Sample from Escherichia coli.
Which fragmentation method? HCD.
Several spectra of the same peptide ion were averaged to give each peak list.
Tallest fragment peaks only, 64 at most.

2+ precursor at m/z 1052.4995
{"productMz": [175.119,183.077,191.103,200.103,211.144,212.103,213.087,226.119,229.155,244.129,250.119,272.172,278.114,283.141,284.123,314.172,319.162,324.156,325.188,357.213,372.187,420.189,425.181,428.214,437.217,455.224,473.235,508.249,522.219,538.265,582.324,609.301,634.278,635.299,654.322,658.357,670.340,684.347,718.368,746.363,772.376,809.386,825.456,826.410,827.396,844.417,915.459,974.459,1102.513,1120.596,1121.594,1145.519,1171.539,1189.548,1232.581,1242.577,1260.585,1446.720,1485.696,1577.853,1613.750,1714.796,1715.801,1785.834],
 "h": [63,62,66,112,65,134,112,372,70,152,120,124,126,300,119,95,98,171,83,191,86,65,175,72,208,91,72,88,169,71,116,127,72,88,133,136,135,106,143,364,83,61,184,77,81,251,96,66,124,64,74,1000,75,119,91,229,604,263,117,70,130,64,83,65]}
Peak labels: y2 +TA = 191.10; y3 +Q = 319.16; y9 = 844.42; y10 +A = 915.46; b2 +NY = 278.11; b3 +F = 425.18; b4 +L = 538.27; b5 +A = 609.30; b6 +H = 746.36; b8 +PM = 974.46; b9 +Q = 1102.51; b10 +S = 1189.55; b11 +A = 1260.59; b13 +PQ = 1485.70; b15 +GA = 1613.75; b16 +T = 1714.80; b17 +A = 1785.83; y4-H2O = 372.19; y5-H2O = 473.24; y9-NH3 = 827.40; b10-H2O = 1171.54; b11-H2O = 1242.58; a2 = 250.12; a6 = 718.37; a11 = 1232.58; int(ATA-H2O) = 226.12; int(ATA) = 244.13; int(PQG) = 283.14; int(PQGAT) = 455.22; b16 isotope = 1715.80
Best candidate: NYFLAHPMQSAPQGATAQTA
Conf.: secure
Modified residues: none | Monoisotopic mass: 2102.9844 Da | Matched intensity: 49% | Taxon: Escherichia coli | Stretches of unproven order: N1-Y2, P7-M8, P12-Q13, G14-A15, T19-A20